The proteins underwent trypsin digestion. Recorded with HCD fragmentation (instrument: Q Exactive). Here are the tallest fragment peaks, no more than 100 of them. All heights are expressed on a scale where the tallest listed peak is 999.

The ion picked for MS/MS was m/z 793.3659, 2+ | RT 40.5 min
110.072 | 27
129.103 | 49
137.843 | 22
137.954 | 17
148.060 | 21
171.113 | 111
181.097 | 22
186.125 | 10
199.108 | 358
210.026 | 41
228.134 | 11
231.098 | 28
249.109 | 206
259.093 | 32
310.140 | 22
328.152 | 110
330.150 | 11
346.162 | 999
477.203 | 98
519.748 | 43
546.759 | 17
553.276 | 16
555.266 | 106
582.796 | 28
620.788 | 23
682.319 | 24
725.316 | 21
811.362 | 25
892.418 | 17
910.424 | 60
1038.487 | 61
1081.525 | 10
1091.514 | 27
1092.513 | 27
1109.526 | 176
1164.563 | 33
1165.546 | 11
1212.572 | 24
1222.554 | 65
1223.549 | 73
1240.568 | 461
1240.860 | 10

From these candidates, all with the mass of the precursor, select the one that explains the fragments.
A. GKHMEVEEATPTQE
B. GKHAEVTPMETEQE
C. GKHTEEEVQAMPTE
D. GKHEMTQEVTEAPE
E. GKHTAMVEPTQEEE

(C)
Series b and y, matched ions: 3 for A, 2 for B, 15 for C, 2 for D and 2 for E.

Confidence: 99%
Peak identities:
110.07 imm. H
148.06 y1
171.11 PT-CO internal
181.10 PT-H2O internal
186.13 b2
199.11 PT internal
228.13 VQ internal
231.10 y2-H2O
249.11 y2
259.09 EE internal
328.15 y3-H2O
330.15 MPT internal
346.16 y3
477.20 y4
519.75 b9++
546.76 b10-NH3++
553.28 b5
555.27 b10++
620.79 b11++
682.32 b6
811.36 b7
892.42 b8-H2O
910.42 b8
1038.49 b9
1081.53 a10
1091.51 b10-H2O
1092.51 b10-H2O isotope
1109.53 b10
1212.57 a11
1222.55 b11-H2O
1223.55 b11-NH3
1240.57 b11